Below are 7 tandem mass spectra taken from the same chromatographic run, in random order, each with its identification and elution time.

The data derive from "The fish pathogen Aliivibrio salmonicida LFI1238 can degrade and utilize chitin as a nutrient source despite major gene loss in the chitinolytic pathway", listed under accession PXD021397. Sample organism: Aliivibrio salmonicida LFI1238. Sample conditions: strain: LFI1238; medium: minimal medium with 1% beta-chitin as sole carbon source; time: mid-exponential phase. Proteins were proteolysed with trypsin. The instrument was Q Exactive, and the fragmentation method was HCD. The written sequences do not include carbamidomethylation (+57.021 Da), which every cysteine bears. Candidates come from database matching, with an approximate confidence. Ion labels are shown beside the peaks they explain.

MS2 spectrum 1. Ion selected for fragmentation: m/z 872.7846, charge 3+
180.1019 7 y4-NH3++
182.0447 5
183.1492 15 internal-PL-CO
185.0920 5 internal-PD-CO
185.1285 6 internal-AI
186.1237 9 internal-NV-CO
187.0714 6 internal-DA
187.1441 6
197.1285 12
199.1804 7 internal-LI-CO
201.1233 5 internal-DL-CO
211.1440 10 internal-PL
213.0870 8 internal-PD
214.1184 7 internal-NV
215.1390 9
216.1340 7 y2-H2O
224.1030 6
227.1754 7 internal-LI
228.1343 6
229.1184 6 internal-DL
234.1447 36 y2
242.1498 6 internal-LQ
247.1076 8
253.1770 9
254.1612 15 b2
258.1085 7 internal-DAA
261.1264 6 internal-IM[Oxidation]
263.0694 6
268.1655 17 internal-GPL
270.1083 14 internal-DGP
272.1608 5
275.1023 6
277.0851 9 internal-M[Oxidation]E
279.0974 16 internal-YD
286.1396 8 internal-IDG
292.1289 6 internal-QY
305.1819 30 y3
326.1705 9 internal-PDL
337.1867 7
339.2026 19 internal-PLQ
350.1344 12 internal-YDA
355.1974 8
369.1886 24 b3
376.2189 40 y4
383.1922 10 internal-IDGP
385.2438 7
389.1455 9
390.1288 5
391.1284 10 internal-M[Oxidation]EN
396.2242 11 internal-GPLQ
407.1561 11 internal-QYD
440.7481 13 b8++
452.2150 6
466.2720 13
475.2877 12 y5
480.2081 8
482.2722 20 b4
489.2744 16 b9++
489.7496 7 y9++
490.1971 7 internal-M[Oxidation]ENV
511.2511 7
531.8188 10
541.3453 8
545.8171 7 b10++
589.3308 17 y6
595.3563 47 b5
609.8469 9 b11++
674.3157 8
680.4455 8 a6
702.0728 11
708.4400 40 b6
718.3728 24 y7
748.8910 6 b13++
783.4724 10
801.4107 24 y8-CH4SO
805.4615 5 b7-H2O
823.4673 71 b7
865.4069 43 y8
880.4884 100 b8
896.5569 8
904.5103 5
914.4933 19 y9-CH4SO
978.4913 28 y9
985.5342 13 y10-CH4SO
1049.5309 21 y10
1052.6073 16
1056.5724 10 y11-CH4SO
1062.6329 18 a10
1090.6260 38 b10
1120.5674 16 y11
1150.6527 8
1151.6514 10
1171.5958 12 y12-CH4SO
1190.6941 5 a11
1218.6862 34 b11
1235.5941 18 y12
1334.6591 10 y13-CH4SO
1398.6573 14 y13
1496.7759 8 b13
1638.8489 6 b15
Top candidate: RPDLIIDGPLQYDAAIM[Oxidation]ENVAASK
Assignment confidence: 0.99
RT (min): 45.3

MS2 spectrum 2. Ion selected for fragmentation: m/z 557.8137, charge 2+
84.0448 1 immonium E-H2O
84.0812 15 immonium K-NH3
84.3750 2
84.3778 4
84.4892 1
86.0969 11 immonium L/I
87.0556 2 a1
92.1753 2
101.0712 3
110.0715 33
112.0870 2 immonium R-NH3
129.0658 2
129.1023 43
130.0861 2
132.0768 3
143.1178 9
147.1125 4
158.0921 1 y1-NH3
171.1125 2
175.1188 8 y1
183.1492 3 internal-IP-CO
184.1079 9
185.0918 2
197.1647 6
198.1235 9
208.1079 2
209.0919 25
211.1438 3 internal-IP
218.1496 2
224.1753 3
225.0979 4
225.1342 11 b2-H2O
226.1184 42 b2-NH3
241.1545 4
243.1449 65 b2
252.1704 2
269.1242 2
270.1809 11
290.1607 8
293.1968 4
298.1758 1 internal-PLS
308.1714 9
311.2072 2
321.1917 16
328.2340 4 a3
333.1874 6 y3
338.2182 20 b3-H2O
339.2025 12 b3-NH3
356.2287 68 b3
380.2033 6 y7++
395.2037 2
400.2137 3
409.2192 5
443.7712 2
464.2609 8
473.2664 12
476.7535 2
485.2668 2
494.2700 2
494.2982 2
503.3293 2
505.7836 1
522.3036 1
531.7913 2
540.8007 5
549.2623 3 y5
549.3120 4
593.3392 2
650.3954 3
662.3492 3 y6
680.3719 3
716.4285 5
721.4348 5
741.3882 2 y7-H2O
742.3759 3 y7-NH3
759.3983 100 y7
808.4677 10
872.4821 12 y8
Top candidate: NKIPLSESAR
Assignment confidence: 0.99
RT (min): 14.0

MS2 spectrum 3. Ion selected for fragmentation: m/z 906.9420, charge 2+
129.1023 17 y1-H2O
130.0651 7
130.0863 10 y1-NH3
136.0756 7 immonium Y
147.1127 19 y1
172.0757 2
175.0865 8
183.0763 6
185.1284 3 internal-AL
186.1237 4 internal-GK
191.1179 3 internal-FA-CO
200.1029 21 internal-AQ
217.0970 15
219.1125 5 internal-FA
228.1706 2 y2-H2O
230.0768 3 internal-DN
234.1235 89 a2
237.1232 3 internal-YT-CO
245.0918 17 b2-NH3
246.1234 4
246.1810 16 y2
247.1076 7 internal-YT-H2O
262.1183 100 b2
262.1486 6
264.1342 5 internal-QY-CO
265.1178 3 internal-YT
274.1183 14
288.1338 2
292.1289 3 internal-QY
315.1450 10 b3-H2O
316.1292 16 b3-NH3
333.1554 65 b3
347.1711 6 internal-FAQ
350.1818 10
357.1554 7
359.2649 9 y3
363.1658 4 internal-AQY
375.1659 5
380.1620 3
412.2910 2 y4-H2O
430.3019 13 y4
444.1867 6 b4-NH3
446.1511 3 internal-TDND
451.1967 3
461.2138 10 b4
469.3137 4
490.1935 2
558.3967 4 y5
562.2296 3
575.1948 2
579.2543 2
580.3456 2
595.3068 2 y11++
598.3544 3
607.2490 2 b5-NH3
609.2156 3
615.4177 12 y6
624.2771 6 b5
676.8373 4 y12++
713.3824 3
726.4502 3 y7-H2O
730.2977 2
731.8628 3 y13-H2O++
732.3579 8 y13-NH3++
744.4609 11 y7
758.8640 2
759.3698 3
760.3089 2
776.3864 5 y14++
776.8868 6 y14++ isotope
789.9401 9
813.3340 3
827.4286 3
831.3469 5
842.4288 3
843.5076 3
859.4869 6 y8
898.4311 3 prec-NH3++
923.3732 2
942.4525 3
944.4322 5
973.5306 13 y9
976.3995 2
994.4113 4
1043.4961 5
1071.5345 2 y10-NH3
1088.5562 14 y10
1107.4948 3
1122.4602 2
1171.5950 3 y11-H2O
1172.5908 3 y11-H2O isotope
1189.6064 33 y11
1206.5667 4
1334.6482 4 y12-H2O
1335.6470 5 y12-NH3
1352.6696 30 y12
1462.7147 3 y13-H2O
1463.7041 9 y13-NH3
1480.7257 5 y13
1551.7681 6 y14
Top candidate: NFAQYTDNDEGKALVK
Assignment confidence: 0.99
RT (min): 22.1

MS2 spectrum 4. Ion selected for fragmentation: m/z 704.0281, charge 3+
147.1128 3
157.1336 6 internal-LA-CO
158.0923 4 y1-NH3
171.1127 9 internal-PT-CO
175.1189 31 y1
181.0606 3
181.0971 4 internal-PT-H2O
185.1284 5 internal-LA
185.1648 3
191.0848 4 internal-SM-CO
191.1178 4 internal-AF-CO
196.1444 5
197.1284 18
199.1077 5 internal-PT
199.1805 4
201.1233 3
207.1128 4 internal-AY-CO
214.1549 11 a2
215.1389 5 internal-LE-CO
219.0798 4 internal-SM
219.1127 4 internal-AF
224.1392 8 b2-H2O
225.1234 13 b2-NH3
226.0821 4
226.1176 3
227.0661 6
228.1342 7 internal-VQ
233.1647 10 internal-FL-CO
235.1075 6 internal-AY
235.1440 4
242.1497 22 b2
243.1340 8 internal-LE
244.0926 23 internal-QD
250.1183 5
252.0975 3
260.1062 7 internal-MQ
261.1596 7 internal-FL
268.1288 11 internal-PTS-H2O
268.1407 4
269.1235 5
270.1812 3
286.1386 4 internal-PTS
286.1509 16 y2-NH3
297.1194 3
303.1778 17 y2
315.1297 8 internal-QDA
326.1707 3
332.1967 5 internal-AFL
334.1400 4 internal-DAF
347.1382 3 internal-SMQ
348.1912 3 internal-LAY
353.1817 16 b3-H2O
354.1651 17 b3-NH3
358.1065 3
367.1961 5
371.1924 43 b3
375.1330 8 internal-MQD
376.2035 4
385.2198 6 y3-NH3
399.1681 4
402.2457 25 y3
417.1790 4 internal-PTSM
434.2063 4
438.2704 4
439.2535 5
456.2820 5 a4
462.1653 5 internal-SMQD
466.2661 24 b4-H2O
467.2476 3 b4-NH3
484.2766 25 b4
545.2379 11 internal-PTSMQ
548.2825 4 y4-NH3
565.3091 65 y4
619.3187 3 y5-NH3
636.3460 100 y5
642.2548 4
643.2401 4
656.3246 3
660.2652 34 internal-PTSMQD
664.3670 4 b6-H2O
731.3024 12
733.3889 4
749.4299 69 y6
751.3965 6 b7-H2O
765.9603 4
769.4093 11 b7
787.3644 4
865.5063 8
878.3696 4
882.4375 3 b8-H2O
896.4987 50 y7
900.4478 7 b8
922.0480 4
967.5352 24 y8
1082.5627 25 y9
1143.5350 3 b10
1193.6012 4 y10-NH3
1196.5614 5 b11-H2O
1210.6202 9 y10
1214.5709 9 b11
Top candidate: QLEIPTSMQDAFLAYVQR
Assignment confidence: 0.99
RT (min): 59.7

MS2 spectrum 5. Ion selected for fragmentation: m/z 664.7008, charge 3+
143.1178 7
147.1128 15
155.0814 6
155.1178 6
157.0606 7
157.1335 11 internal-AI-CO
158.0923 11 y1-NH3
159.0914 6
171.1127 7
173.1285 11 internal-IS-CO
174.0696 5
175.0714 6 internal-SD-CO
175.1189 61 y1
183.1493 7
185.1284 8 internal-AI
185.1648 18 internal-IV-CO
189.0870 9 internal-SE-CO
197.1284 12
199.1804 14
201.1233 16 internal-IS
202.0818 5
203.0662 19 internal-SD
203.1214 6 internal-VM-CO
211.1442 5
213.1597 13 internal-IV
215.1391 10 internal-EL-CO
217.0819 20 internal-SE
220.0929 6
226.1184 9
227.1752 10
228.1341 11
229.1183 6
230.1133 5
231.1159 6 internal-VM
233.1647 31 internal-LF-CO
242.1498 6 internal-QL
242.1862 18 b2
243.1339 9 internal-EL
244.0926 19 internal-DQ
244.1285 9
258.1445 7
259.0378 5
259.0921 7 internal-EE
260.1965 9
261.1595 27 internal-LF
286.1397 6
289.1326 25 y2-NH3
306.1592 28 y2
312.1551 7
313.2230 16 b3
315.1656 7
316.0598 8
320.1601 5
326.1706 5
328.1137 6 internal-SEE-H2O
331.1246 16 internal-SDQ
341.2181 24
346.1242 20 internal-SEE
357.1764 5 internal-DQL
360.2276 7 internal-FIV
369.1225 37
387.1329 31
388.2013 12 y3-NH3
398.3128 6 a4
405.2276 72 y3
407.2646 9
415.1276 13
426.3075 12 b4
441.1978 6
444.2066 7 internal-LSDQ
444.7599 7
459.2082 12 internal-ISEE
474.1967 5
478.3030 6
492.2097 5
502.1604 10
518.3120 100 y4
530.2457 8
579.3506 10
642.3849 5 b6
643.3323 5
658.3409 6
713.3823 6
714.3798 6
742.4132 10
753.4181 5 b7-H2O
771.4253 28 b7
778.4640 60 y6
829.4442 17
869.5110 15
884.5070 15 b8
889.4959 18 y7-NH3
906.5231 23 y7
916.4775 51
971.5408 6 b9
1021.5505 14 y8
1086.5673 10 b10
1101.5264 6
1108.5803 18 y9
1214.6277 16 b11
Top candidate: LKAISEELSDQLFIVMR
Assignment confidence: 0.99
RT (min): 50.2

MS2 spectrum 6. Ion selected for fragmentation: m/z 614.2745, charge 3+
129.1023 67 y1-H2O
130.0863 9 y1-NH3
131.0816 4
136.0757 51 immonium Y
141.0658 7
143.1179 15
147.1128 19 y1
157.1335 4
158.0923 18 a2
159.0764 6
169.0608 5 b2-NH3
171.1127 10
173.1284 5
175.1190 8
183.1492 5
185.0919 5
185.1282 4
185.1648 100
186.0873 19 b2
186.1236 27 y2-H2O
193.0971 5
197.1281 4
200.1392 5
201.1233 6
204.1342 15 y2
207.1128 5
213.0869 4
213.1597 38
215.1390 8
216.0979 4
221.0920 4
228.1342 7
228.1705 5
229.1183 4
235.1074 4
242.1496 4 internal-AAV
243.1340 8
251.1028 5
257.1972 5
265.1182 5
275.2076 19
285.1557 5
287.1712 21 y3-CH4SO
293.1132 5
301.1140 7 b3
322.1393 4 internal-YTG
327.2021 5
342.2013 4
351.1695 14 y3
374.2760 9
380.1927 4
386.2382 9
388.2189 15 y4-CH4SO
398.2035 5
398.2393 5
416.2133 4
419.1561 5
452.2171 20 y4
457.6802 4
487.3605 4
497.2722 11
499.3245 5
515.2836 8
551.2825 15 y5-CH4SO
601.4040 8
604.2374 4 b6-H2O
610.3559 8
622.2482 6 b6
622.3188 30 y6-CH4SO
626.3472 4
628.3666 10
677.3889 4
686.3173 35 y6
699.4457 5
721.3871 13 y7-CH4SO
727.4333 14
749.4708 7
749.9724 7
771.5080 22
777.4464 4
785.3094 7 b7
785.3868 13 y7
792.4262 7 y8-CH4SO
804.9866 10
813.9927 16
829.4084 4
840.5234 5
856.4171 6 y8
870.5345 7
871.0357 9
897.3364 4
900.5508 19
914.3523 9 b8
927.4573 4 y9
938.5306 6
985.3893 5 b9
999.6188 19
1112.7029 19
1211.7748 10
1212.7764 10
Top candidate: NADYTGYEAAVAYTM[Oxidation]GK
Assignment confidence: 0.99
Probable co-eluting peptide: VLETGKVIVEGINLVKK (3+, m/z 613.72): b2 213.1597, y2 275.2076, b3 342.2013, y3 374.2760, y4 487.3605, y5 601.4040, b6 628.3666, b7 727.4333, y7 771.5080, b8 840.5234, y8 900.5508, y9 999.6188, y10 1112.7029, y11 1211.7748
RT (min): 33.2

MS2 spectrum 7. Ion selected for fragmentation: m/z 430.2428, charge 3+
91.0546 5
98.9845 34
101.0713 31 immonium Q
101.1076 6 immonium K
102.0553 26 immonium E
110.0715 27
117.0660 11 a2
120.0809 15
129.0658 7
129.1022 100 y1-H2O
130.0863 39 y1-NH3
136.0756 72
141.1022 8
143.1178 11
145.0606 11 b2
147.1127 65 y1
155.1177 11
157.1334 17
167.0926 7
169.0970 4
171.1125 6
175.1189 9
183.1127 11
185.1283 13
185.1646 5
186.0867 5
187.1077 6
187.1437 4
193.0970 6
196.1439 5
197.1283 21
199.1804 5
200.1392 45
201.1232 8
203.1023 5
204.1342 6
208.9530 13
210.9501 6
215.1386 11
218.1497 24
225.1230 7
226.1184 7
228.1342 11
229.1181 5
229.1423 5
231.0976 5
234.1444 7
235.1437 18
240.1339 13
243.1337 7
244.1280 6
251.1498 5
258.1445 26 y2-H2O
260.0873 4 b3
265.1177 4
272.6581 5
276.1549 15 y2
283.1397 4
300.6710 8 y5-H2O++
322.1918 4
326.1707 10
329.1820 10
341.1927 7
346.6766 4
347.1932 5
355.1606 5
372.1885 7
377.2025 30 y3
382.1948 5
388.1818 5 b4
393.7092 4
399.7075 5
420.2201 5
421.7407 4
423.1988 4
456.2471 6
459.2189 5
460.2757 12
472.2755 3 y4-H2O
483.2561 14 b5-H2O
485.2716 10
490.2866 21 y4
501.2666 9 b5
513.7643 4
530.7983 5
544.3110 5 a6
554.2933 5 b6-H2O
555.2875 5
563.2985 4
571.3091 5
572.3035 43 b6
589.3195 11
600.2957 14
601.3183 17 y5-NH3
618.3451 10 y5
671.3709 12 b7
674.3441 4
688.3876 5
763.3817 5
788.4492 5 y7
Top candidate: SGDKLAVQITEK
Assignment confidence: 0.99
Probable co-eluting peptide: KENIDVEIEAK (3+, m/z 429.90): y2 218.1497, y3 347.1932, b3 372.1885, y4 460.2757, b4 485.2716, y5 589.3195, b5 600.2957, y6 688.3876
RT (min): 17.8